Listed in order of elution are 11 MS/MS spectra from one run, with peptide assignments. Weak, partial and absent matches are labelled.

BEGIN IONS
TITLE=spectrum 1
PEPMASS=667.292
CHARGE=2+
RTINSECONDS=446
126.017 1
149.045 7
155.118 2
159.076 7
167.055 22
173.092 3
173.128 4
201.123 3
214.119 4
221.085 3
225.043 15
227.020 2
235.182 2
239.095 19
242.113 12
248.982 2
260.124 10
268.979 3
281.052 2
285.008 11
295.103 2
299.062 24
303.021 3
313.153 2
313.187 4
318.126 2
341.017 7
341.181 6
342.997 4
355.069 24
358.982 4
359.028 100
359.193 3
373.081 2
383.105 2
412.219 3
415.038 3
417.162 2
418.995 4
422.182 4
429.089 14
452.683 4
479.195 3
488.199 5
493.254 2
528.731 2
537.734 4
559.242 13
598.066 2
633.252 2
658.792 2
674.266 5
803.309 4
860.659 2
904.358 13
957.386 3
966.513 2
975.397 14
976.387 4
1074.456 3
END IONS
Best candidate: TGTVATEDHSC[Carbamidomethyl]R
Est. probability: 99%
Alternatives: n/a
Modifications: carbamidomethylation on C11
Matched peaks: y3 at 422.18; y4 at 559.24; y5 at 674.27; y6 at 803.31; y7 at 904.36; y7++ at 452.68; y8 at 975.40; y8++ at 488.20; y9 at 1074.46; y9++ at 537.73; b2 at 159.08; b3 at 260.12; b4 at 359.19; y2-NH3 at 318.13; y8-H2O at 957.39; y8-H2O++ at 479.20; y9-H2O++ at 528.73; b3-H2O at 242.11; b4-H2O at 341.18; b5-H2O at 412.22; internal ATED at 417.16

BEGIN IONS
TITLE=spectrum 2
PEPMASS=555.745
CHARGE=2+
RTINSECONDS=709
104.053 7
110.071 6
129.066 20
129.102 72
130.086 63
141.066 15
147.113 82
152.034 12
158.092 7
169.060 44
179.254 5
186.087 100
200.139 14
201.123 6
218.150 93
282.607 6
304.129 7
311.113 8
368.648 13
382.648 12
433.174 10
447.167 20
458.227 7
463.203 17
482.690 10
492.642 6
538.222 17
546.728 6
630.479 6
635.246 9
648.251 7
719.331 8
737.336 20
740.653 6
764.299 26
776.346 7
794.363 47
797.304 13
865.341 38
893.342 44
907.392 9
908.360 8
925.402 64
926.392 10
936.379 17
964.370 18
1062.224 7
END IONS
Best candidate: GQMGPAAEEAK and a sodium ion in place of a proton (+21.982 Da), position not fixed by the fragments
Est. probability: 90%
Alternatives: n/a
Matched peaks: y1 at 147.11; y2 at 218.15; y7 at 737.34; y8 at 794.36; y9 at 925.40; y9++ at 463.20; b2 at 186.09; b8 at 764.30; b9 at 893.34; b10 at 964.37; y1-H2O at 129.10; y1-NH3 at 130.09; y2-H2O at 200.14; y2-NH3 at 201.12; y7-H2O at 719.33; y8-H2O at 776.35; y9-H2O at 907.39; b2-NH3 at 169.06; a2 at 158.09; a9 at 865.34; a10 at 936.38; Imm-M at 104.05

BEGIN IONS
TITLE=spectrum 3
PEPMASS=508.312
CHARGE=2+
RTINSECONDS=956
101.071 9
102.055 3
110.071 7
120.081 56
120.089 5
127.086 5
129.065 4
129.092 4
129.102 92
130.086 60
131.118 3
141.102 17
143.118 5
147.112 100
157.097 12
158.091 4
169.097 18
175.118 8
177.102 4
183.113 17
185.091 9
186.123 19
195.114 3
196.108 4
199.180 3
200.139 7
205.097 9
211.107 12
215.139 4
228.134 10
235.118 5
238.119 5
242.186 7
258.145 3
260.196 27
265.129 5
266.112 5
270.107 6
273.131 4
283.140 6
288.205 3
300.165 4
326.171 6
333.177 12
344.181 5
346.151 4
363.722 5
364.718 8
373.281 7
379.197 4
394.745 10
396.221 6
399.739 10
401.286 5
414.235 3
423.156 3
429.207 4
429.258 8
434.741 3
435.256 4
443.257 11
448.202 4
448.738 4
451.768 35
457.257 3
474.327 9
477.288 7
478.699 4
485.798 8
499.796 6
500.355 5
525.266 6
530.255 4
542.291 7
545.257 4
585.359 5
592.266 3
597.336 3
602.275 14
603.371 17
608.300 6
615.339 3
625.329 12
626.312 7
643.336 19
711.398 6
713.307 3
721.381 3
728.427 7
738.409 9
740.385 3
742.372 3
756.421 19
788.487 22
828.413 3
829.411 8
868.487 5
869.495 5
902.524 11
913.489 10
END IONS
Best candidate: LNK[Carbamidomethyl]ETLLK
Est. probability: 75%
Alternatives: n/a
Matched peaks: y1 at 147.11; y2 at 260.20; y3 at 373.28; y4 at 474.33; y5 at 603.37; y6 at 788.49; y6++ at 394.75; y7 at 902.52; y7++ at 451.77; b2 at 228.13; b4 at 542.29; b5 at 643.34; b6 at 756.42; b7 at 869.50; b7++ at 435.26; y1-H2O at 129.10; y1-NH3 at 130.09; y2-H2O at 242.19; y5-H2O at 585.36; y7-NH3++ at 443.26; b2-NH3 at 211.11; b3-NH3 at 396.22; b4-NH3 at 525.27; b5-H2O at 625.33; b5-NH3 at 626.31; b6-H2O at 738.41; a2 at 200.14; a6 at 728.43; prec-NH3++ at 499.80; internal TL at 215.14; internal NK[Carbamidomethyl] at 300.17; internal ETL-H2O at 326.17; internal ETL at 344.18; internal NK[Carbamidomethyl]E at 429.21; internal NK[Carbamidomethyl]ET at 530.26; Imm-E at 102.06

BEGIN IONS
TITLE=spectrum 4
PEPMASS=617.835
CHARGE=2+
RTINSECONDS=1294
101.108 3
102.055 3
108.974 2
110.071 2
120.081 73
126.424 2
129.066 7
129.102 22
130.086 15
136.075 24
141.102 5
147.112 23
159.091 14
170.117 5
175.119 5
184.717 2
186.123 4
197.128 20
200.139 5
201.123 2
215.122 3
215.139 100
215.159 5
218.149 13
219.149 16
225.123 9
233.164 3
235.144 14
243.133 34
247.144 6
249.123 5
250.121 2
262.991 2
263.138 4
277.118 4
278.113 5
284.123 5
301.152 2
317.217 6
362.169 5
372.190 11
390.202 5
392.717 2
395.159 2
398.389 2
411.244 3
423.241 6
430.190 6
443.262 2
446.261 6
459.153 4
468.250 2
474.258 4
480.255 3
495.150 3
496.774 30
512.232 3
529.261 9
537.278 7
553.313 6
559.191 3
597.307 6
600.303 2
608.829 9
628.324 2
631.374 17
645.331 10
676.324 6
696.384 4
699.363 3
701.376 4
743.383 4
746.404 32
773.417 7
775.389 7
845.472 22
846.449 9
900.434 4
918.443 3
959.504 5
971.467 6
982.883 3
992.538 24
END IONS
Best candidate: EIFVDK[Carbamidomethyl]EVAK
Est. probability: 75%
Alternatives: n/a
Matched peaks: y1 at 147.11; y2 at 218.15; y3 at 317.22; y4 at 446.26; y5 at 631.37; y6 at 746.40; y7 at 845.47; y7++ at 423.24; y8 at 992.54; y8++ at 496.77; y9++ at 553.31; b2 at 243.13; b3 at 390.20; y1-H2O at 129.10; y1-NH3 at 130.09; y2-H2O at 200.14; y2-NH3 at 201.12; b2-H2O at 225.12; b3-H2O at 372.19; a1 at 102.06; a2 at 215.14; prec-H2O++ at 608.83; internal FV-CO at 219.15; internal FV at 247.14; internal DK[Carbamidomethyl] at 301.15; internal FVD at 362.17; internal DK[Carbamidomethyl]E at 430.19; internal VDK[Carbamidomethyl]E at 529.26; Imm-K at 101.11; Imm-F at 120.08

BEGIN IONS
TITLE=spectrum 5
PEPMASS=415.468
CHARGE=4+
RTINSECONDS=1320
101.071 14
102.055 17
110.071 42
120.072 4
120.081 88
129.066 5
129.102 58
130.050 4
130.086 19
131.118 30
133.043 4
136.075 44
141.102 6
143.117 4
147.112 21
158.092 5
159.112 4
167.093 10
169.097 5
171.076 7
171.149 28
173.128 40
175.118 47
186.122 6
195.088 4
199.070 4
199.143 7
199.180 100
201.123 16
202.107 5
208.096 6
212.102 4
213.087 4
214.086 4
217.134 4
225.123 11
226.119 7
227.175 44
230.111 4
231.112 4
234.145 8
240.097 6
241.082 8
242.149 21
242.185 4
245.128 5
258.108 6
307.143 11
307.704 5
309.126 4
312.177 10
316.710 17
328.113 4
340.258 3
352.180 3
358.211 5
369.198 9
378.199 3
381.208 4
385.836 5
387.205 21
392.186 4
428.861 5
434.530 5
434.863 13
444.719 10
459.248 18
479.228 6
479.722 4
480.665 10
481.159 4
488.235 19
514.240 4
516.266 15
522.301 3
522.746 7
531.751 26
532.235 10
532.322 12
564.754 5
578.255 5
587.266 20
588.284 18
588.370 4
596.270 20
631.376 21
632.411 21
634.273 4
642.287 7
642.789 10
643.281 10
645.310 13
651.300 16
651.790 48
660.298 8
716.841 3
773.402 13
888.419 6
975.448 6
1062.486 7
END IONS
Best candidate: ILLQESSDKEFH[Carbamidomethyl]R
Est. probability: 40%
Alternatives: ILLQESSDK[Carbamidomethyl]EFHR 30%
Matched peaks (best match): y1 at 175.12; y2 at 369.20; y3 at 516.27; y4 at 645.31; y5 at 773.40; y5++ at 387.21; y6++ at 444.72; y7++ at 488.24; y8 at 1062.49; y8++ at 531.75; y9++ at 596.27; y10++ at 660.30; y11++ at 716.84; b2 at 227.18; b3 at 340.26; y1-NH3 at 158.09; y5-H2O++ at 378.20; y7-H2O++ at 479.23; y7-NH3++ at 479.72; y8-H2O++ at 522.75; y9-H2O++ at 587.27; y10-H2O++ at 651.30; y10-NH3++ at 651.79; a2 at 199.18; internal QE-CO at 230.11; internal QE-H2O at 240.10; internal LQ at 242.15; internal QE at 258.11; Imm-Q at 101.07; Imm-E at 102.06; Imm-H at 110.07; Imm-F at 120.08

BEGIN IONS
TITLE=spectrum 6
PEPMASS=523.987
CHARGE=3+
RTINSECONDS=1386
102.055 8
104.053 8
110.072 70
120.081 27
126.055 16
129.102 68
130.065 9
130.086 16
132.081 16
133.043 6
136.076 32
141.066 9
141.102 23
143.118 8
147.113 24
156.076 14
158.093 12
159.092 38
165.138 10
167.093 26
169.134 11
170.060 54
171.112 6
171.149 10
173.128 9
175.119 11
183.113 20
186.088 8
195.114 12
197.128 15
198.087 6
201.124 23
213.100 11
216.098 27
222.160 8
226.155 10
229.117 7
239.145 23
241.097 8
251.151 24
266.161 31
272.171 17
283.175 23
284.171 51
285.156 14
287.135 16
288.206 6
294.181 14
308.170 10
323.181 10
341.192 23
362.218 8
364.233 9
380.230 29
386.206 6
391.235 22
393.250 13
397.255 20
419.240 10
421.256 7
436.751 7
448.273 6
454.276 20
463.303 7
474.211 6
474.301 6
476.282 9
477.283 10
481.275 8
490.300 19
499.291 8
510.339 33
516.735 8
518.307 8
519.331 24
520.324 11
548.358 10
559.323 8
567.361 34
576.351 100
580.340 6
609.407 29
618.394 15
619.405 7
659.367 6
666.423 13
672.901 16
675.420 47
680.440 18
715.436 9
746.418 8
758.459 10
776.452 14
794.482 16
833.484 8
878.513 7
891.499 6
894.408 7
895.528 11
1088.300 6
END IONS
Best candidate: no reliable match

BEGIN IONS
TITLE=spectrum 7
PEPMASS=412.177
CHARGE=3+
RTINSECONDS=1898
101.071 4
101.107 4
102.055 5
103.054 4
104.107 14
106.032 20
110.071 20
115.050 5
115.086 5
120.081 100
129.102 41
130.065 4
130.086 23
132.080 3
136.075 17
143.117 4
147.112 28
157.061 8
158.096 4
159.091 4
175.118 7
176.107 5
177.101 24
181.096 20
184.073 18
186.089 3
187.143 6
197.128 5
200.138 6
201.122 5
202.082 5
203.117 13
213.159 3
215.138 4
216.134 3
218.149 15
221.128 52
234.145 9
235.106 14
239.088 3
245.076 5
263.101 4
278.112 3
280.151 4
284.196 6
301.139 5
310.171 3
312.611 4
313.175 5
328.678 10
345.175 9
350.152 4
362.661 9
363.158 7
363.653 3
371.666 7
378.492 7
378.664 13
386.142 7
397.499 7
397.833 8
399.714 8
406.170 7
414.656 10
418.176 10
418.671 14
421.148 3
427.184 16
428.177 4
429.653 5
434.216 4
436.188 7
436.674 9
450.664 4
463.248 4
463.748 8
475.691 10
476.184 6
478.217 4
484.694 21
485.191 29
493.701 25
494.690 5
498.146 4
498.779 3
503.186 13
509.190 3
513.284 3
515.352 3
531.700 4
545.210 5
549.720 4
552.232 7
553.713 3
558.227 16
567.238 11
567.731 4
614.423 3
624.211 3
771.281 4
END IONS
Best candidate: TFDEIIDESK with a calcium ion in place of two protons (+37.947 Da) (unlocalised)
Est. probability: 90%
Alternatives: n/a
Matched peaks: y1 at 147.11; y2 at 234.15; y6++ at 371.67; y7++ at 436.19; y8++ at 493.70; y9++ at 567.24; y9+++ at 378.49; y1-H2O at 129.10; y1-NH3 at 130.09; y2-H2O at 216.13; y3-H2O at 345.18; y4-H2O at 498.15; y6-H2O++ at 362.66; y6-NH3++ at 363.16; y7-H2O++ at 427.18; y8-H2O++ at 484.69; y8-NH3++ at 485.19; y9-H2O++ at 558.23; a2 at 221.13; prec-H2O+++ at 406.17; internal EIID[Cation:Ca] at 509.19; Imm-K at 101.11; Imm-E at 102.06; Imm-F at 120.08

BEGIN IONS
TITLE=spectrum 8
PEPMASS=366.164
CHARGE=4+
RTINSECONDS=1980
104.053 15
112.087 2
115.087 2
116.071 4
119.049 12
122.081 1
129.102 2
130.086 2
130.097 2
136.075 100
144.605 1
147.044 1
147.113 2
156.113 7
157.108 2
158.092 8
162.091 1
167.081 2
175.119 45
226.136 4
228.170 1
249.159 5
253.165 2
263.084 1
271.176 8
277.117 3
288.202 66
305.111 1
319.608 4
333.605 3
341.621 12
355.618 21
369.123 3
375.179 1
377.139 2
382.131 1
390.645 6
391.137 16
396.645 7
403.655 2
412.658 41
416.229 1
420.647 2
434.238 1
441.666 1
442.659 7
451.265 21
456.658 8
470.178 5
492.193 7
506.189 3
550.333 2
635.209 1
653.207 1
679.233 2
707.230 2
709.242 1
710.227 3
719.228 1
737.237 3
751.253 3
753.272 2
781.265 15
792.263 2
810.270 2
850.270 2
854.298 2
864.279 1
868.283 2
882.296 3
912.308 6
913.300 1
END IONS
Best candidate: TQESPEAMVYLR plus a calcium ion in place of two protons (+37.947 Da), site not determined
Est. probability: 90%
Alternatives: n/a
Matched peaks: y1 at 175.12; y2 at 288.20; y2++ at 144.61; y3 at 451.27; y3++ at 226.14; y4 at 550.33; b6 at 710.23; b7 at 781.27; b8 at 912.31; y1-H2O at 157.11; y1-NH3 at 158.09; y2-NH3 at 271.18; y3-NH3 at 434.24; a7 at 753.27; Imm-M at 104.05; Imm-R-NH3 at 112.09; Imm-Y at 136.08

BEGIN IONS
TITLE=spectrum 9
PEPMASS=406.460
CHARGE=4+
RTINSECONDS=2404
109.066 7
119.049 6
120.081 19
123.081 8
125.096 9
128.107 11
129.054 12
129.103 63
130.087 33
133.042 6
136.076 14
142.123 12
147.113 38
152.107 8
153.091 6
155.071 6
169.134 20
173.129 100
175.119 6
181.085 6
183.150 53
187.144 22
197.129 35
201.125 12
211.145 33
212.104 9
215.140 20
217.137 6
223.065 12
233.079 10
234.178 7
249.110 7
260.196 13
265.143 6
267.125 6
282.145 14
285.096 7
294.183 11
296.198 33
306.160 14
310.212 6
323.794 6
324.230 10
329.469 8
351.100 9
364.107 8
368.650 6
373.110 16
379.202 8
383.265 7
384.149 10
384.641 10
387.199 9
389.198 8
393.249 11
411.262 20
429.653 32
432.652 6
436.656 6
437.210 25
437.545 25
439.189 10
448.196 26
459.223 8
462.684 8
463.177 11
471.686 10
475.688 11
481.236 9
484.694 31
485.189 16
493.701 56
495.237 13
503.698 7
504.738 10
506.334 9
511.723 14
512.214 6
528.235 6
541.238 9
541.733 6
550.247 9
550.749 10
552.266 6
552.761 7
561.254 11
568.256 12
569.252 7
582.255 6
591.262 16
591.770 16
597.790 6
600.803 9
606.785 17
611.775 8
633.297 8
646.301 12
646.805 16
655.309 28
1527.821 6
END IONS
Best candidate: LTVPILPNSEC[Carbamidomethyl]TLK and a potassium ion in place of a proton (+37.956 Da), position not fixed by the fragments
Est. probability: 90%
Alternatives: n/a
Matched peaks: y1 at 147.11; y2 at 260.20; y8++ at 493.70; y9++ at 550.25; y10++ at 606.79; y11++ at 655.31; b2 at 215.14; b4 at 411.26; y1-H2O at 129.10; y1-NH3 at 130.09; y7-NH3++ at 436.66; y8-H2O++ at 484.69; y8-NH3++ at 485.19; y9-H2O++ at 541.24; y9-NH3++ at 541.73; y10-H2O++ at 597.79; y11-H2O++ at 646.30; y11-NH3++ at 646.81; b2-H2O at 197.13; b3-H2O at 296.20; b4-H2O at 393.25; b5-H2O at 506.33; a2 at 187.14; a4 at 383.27; internal VPI at 310.21; internal PIL at 324.23; Imm-C(cam) at 133.04; y9++ M+1 at 550.75

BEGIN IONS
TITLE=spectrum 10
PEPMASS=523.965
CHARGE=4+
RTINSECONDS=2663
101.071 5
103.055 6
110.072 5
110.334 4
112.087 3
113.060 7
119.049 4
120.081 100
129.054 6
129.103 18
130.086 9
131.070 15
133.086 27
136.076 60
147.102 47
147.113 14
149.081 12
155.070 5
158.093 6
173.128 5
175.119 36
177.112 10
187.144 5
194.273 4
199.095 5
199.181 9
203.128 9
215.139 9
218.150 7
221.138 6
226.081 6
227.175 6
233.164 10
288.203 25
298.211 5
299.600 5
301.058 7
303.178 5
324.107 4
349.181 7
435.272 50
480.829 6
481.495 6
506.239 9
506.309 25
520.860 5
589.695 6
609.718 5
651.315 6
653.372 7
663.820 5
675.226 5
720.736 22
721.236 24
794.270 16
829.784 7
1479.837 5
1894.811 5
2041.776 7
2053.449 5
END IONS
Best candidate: YC[Carbamidomethyl]KPMC[Carbamidomethyl]NEGFDFAFLR and a calcium ion in place of two protons (+37.947 Da), position not fixed by the fragments
Est. probability: 40%
Alternatives: n/a
Matched peaks: y1 at 175.12; y2 at 288.20; y3 at 435.27; y4 at 506.31; y5 at 653.37; b2 at 324.11; b9++ at 589.70; b11++ at 720.74; b12++ at 794.27; b13++ at 829.78; y1-NH3 at 158.09; Imm-R-NH3 at 112.09; Imm-F at 120.08; Imm-Y at 136.08; b11++ M+1 at 721.24

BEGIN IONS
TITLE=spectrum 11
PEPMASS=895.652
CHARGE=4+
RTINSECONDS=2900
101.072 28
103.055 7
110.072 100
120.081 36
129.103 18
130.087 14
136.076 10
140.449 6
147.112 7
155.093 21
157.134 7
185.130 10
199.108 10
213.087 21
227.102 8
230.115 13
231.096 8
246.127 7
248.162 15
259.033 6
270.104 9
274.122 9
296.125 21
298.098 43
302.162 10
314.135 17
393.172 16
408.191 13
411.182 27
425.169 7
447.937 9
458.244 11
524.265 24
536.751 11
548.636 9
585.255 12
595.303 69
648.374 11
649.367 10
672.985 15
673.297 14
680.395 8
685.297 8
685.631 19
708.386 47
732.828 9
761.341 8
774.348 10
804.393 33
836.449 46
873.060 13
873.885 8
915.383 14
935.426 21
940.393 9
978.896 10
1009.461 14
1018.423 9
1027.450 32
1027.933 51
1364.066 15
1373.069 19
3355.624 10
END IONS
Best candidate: HC[Carbamidomethyl]ILAIQPDTEFTPPELDASSFHMGPELC[Carbamidomethyl]TK and a calcium ion in place of two protons (+37.947 Da), position not fixed by the fragments
Est. probability: 90%
Alternatives: n/a
Matched peaks: y1 at 147.11; y2 at 248.16; y3 at 408.19; y7 at 804.39; y8 at 935.43; y9++ at 536.75; y13++ at 732.83; y17++ at 978.90; y18++ at 1027.45; y18+++ at 685.30; y24+++ at 915.38; b2 at 298.10; b3 at 411.18; b4 at 524.27; b5 at 595.30; b6 at 708.39; b7 at 836.45; y1-H2O at 129.10; y1-NH3 at 130.09; y18-H2O++ at 1018.42; y24-NH3++ at 1364.07; b3-H2O at 393.17; b8-H2O++ at 458.24; a2 at 270.10; a6 at 680.40; internal LA-CO at 157.13; internal LA at 185.13; internal TP at 199.11; internal PD at 213.09; internal PE at 227.10; internal TE at 231.10; internal C[Carbamidomethyl]I-CO at 246.13; internal C[Carbamidomethyl]I at 274.12; internal PDT-H2O at 296.13; internal PDT at 314.14; Imm-Q at 101.07; Imm-H at 110.07; Imm-F at 120.08; y18+++ M+1 at 685.63

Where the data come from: Sample from Salmo salar. The sample: material: blood serum. Peptides were produced with trypsin as the protease. The peptide ions were fragmented by HCD; the mass spectrometer was Q Exactive.